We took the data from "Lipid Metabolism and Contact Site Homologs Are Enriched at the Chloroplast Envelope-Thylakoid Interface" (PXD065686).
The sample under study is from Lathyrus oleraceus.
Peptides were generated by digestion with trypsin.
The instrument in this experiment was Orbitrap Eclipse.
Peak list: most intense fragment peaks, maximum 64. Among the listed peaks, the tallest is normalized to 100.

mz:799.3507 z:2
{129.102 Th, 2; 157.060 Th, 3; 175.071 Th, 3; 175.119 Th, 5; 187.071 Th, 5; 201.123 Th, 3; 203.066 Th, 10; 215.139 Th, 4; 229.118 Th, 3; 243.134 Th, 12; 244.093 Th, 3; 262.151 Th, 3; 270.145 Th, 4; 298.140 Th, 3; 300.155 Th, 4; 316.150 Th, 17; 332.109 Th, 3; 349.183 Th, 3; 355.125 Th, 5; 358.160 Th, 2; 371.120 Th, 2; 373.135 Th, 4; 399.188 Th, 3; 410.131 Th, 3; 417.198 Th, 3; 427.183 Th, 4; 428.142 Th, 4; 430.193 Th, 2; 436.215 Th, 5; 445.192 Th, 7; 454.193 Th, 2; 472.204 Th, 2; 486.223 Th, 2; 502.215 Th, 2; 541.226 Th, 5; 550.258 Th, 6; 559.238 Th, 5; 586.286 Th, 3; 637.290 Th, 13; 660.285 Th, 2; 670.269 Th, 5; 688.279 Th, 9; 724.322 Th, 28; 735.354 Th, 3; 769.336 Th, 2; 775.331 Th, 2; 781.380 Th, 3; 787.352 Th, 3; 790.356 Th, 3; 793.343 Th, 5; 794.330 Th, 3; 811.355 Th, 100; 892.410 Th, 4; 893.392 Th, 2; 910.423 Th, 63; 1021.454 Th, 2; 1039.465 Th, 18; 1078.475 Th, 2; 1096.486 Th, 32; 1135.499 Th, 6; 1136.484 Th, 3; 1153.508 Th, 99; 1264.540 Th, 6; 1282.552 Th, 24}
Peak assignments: a2 (175.071), y1 (175.119), EG internal (187.071), DL-CO internal (201.123), b2 (203.066), LE-CO internal (215.139), DL internal (229.118), LE internal (243.134), EGG internal (244.093), y2 (262.151), b3-H2O (298.140), LEG internal (300.155), b3 (316.150), y3 (349.183), DLE internal (358.160), EGGE internal (373.135), a4 (417.198), b4-H2O (427.183), y4 (436.215), b4 (445.192), b5 (502.215), b6-H2O (541.226), y5 (550.258), b6 (559.238), y6 (637.290), a7 (660.285), b7-H2O (670.269), b7 (688.279), y7 (724.322), b8-H2O (769.336), b8 (787.352), y8-H2O (793.343), y8-NH3 (794.330), y8 (811.355), y9-H2O (892.410), y9-NH3 (893.392), y9 (910.423), y10-H2O (1021.454), y10 (1039.465), y11-H2O (1078.475), y11 (1096.486), y12-H2O (1135.499), y12-NH3 (1136.484), y12 (1153.508), y13-H2O (1264.540), y13 (1282.552)
Call: SDLEGGEVSSSNSSSR
Estimated probability: 99%
PTMs: none | Chemical formula: C60H100N20O31 | Calculated mass: 1596.6863 Da | Share of listed intensity explained: 92% | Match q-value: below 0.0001 | Protein: ATP-dependent zinc metalloprotease FTSH 7 (KIW84_011674, A0A9D5BFK3) | Taxon: Pisum sativum | Measured neutral mass: 1596.687 Da | Stretches of unproven order: S1-D2